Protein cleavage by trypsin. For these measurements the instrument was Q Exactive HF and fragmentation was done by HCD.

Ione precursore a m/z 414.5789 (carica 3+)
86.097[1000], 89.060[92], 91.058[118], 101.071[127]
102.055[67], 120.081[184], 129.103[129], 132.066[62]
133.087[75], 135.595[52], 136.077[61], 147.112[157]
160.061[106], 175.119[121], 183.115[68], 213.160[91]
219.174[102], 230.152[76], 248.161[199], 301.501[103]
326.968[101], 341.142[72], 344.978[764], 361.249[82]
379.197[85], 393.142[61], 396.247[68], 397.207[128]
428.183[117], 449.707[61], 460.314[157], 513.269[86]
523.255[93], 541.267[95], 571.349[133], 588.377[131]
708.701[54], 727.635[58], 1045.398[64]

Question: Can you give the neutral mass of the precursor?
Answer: In daltons, 1240.715, from (m/z − 1.00728) × 3.

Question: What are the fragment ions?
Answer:
immonium L/I 86.097
immonium Q 101.071
y1-H2O 129.103
y1 147.112
int(VL) 213.160
y2-H2O 230.152
y2 248.161
y3 361.249
b5 428.183
y4 460.314
a6 513.269
b6-H2O 523.255
b6 541.267
y5-NH3 571.349
y5 588.377

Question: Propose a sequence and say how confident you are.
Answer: SPGADLLQVLTK [very strong, 99%]